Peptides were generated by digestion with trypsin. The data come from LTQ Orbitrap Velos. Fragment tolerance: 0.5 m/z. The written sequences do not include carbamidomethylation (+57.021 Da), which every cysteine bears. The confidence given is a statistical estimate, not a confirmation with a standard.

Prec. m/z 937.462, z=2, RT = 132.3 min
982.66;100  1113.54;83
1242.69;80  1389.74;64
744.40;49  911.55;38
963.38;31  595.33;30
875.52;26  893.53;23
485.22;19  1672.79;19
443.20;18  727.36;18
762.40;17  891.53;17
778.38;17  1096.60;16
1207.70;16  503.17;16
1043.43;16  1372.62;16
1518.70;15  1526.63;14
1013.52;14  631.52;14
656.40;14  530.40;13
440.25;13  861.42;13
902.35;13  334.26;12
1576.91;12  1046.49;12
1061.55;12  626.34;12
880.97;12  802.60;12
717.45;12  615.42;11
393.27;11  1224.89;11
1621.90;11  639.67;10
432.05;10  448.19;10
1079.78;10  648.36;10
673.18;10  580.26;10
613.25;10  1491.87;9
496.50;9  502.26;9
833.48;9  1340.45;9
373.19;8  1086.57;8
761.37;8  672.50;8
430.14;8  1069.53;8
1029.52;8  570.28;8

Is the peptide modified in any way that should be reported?
None to report.

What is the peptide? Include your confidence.
IANGEFEMANTTYTLAK 99%

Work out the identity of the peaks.
485.22  b5
595.33  y5
744.40  b7-NH3
761.37  b7
880.97  y16++
911.55  y8
963.38  b9
982.66  y9
1113.54  y10
1242.69  y11
1372.62  y12-NH3
1389.74  y12
1518.70  y13
1526.63  b14-NH3
1672.79  y15-NH3